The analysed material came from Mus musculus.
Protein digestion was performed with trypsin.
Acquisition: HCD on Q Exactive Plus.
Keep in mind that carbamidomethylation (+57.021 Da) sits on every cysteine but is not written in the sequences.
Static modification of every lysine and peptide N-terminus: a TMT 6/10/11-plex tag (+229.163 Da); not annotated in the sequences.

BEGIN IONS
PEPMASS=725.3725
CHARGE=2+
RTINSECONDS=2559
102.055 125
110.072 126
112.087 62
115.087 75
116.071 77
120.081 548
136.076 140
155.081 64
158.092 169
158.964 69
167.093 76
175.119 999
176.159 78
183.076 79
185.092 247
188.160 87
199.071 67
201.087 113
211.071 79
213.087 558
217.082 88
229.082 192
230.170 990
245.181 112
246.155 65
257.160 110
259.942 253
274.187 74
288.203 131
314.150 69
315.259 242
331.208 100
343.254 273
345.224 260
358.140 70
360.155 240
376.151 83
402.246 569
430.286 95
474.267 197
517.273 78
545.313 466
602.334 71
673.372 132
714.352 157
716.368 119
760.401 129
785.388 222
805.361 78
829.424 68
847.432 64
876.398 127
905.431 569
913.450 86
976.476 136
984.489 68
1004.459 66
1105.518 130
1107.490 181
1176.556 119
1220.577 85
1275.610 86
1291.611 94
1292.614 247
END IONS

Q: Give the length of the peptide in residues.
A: 12 residues.

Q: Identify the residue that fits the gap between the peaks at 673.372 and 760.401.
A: The interval measures 87.029 and matches serine (S), residue mass 87.032.

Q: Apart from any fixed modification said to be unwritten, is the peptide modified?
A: No, there is none to report.

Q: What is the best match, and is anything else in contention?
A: LSDGASSEEAVR, very high

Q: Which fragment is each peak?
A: Imm-E 102.055, Imm-R-NH3 112.087, y1-NH3+ 158.092, y1+ 175.119, int(EA-H2O) 183.076, int(SE-H2O) 199.071, int(EA) 201.087, int(SE) 217.082, tag ion 230.170, y2-NH3+ 257.160, y2+ 274.187, a1+ 315.259, b1+ 343.254, y3+ 345.224, b2+ 430.286, y4+ 474.267, b3+ 545.313, b4+ 602.334, b5+ 673.372, parent-H2O++ 716.368, b6+ 760.401, b7-H2O+ 829.424, b7+ 847.432, y9+ 905.431, b8+ 976.476, b9+ 1105.518, y11+ 1107.490, b10+ 1176.556

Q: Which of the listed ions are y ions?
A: y1, y2, y3, y4, y9 and y11.

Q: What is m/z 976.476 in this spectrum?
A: Peak m/z 976.476 -> b8+: the first 8 residues (LSDGASSE), charge 1+.

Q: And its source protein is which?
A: Superkiller complex protein 3 (Skic3, F8VPK0), residues 363 to 374 (not unique: other genes encoding it, 1).

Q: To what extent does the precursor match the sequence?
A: The computed m/z is 725.3728; the error is therefore -0.4 ppm.